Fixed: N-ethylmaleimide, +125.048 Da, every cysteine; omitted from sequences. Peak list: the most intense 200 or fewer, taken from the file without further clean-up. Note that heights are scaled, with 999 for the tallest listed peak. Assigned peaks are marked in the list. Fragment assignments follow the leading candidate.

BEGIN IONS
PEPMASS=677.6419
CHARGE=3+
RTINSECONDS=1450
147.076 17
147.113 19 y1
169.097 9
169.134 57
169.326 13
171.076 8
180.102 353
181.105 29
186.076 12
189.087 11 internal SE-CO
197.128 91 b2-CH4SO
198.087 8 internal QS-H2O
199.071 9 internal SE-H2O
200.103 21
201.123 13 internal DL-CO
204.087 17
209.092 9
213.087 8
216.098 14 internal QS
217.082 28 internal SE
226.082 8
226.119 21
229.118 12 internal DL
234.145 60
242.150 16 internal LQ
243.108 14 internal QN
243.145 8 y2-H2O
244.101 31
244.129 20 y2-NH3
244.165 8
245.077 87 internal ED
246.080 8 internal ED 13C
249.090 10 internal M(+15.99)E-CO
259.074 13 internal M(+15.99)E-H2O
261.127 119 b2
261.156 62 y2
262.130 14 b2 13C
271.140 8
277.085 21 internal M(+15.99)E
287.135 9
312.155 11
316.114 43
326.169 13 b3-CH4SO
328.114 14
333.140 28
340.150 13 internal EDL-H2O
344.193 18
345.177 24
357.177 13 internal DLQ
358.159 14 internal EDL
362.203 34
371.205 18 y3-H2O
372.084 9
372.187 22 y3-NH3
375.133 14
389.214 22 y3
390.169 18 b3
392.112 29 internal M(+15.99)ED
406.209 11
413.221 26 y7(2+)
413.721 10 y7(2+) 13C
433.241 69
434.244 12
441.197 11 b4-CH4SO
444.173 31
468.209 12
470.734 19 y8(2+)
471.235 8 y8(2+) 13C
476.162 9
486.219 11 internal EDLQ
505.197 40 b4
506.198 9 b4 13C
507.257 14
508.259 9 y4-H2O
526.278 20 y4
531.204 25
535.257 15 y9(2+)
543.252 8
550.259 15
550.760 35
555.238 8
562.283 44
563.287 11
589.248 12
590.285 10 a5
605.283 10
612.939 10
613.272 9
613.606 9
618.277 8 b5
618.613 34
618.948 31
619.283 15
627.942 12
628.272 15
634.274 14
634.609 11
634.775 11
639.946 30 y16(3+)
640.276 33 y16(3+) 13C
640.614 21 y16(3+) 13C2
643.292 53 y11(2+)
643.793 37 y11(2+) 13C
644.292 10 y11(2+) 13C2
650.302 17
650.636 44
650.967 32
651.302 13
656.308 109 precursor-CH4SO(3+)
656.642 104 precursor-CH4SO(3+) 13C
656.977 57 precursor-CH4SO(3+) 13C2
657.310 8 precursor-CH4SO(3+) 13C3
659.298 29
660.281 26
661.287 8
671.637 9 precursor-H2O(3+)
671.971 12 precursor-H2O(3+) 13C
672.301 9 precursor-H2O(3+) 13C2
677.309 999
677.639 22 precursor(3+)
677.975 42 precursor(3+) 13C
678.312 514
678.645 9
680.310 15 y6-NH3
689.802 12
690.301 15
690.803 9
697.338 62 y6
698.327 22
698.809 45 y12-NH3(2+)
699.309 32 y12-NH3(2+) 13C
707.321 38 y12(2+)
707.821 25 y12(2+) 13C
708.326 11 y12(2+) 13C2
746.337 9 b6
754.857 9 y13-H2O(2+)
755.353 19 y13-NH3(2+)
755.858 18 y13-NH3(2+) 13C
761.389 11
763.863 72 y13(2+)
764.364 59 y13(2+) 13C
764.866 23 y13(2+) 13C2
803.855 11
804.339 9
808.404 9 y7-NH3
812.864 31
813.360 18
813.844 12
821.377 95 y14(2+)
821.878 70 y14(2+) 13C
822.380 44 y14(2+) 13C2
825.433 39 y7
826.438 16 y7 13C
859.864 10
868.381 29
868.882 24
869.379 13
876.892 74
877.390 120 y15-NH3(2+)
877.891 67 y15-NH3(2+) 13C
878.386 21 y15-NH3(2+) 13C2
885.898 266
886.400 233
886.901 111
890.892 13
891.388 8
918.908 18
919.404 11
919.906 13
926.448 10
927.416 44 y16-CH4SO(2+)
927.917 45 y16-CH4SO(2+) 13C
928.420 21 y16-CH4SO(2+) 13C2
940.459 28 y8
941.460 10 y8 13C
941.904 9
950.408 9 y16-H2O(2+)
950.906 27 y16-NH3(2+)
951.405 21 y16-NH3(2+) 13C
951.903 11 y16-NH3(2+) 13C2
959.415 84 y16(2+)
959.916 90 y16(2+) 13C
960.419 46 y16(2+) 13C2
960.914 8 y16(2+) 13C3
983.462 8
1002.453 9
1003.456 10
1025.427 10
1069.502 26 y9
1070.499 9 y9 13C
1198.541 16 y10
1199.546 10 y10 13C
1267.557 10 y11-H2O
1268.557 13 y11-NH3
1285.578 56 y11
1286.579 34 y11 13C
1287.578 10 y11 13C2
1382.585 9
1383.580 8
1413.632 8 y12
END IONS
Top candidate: LM(+15.99)EDLQSEEDKGNHQNK
Estimated confidence: confident
Explained intensity: 43%; Backbone bonds with an ion: 15 of 16; Source protein: Myosin-4 (unc-54, P02566); Position in protein: 1015-1031; Species: Caenorhabditis elegans; Observed mass: 2029.904 Da

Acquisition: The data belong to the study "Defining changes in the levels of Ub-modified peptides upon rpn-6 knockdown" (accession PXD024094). Derived from Caenorhabditis elegans. Experimental condition: material: whole worms; genotype: wild type; time: day 5 of adulthood; extract: diGly (K-ε-GG) peptide enrichment; treatment: vector RNAi (control). Digestion: trypsin. Instrument = Q Exactive HF; fragmentation = HCD.